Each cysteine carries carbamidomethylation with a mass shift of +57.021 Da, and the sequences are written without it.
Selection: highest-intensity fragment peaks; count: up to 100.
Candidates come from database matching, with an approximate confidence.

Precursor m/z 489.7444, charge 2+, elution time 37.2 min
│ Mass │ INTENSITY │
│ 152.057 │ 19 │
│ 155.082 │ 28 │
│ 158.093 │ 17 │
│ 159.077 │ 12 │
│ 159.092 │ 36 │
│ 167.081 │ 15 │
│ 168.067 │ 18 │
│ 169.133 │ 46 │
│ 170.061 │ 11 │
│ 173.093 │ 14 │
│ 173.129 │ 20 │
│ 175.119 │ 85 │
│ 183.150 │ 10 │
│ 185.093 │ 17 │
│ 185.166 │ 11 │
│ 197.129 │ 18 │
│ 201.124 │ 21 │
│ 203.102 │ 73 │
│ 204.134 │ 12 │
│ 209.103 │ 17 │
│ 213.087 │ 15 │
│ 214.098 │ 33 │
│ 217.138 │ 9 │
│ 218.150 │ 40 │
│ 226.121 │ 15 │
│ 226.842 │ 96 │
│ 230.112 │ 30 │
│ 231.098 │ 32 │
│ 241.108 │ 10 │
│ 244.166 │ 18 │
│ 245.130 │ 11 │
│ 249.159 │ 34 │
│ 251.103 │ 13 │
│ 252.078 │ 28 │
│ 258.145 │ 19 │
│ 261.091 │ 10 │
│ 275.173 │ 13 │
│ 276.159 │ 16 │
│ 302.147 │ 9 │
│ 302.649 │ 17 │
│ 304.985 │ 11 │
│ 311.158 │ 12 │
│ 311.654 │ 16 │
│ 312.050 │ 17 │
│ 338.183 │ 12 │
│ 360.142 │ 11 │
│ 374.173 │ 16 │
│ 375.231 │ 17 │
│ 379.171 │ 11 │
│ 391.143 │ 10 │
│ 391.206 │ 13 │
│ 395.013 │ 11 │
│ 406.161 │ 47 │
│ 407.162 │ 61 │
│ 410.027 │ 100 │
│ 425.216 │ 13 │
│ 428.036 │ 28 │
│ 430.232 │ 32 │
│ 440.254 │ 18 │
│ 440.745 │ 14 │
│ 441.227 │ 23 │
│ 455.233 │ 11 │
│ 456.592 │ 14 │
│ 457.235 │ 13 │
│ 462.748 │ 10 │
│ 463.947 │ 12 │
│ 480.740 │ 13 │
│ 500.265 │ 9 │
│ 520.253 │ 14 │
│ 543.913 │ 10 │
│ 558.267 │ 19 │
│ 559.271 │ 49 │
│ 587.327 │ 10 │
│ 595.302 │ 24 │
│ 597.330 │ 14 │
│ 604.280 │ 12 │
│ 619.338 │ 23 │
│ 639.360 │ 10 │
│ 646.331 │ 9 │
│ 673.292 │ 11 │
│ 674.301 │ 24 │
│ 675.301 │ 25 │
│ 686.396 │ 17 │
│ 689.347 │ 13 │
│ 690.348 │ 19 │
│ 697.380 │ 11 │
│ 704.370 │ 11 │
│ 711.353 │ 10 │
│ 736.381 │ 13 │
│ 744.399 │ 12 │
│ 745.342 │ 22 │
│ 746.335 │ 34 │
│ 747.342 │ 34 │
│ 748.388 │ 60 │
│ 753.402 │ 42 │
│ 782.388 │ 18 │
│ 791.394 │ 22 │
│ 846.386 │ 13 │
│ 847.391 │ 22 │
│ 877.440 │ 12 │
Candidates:
#1 TEEMLVEK (0.90)
PTMs: none | Formula: C41H71N9O16S | Mass error: +0.3 ppm | Matched intensity: 14% | Residues the ladder does not order: M4-L5, E7-K8
Interpreted peaks:
ion	m/z
a2	203.102
b2-H2O	213.087
b2	231.098
y2-H2O	258.145
y2	276.159
b3	360.142
y3	375.231
p-H2O(2+)	480.740
b5	604.280
y5	619.338
y6	748.388
y7	877.440

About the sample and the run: The sample under study is from Escherichia coli. Conditions of this sample: material: cells. Protease: trypsin. Fragmentation = HCD.